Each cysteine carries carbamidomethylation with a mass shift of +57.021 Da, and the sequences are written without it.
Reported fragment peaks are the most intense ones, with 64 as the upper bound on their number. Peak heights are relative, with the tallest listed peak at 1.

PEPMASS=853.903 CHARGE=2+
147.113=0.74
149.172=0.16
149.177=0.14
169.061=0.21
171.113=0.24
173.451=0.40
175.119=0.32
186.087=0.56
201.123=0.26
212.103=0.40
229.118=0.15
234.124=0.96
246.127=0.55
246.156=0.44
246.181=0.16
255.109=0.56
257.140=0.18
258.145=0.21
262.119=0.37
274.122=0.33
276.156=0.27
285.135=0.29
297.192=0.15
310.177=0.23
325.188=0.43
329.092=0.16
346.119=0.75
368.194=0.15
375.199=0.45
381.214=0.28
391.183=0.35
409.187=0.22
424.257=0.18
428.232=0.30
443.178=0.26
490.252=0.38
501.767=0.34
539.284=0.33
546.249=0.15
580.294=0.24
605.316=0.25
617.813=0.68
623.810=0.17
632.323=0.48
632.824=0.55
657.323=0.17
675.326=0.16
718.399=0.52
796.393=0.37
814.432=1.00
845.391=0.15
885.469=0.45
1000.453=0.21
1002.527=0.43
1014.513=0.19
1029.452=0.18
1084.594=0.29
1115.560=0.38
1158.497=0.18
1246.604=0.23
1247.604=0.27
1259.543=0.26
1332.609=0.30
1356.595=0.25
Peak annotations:
175.119 y1+
246.156 y2+
375.199 y3+
617.813 y10++
675.326 y11++
796.393 y13++
229.118 b2+
1332.609 b11+
201.123 a2+
845.391 p-NH3++
Best match: DIEDERQAIFDEAR (99%)
Mods: none
Chemical formula: C71H111N21O28
Bonds covered: 7 of 13
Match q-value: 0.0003
Protein match: peptidylprolyl isomerase (HMPREF0397_1431, D5RDZ6)
Location: 163-176
Taxon: Fusobacterium nucleatum
Precursor neutral mass: 1705.791 Da
Order not shown by the fragments: E5-D11
Likely interfering peptide: DSFPTEDEQFEAYK/2 at m/z 853.37, with y1+ 147.113, y2+ 310.177, y3+ 381.214, y5+ 657.323, y8+ 1029.452, y9+ 1158.497, y10+ 1259.543, y11+ 1356.595

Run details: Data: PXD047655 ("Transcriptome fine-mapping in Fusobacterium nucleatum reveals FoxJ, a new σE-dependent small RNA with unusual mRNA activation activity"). Organism: Fusobacterium nucleatum subsp. nucleatum ATCC 23726. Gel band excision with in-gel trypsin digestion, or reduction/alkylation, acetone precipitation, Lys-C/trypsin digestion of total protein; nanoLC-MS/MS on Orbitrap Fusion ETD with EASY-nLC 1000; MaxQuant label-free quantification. Conditions of this sample: strain: ATCC 23726; material: cells; genome: NZ_CP028109.1. The digestion used trypsin. Mass spectrometer Orbitrap Fusion, fragmentation HCD.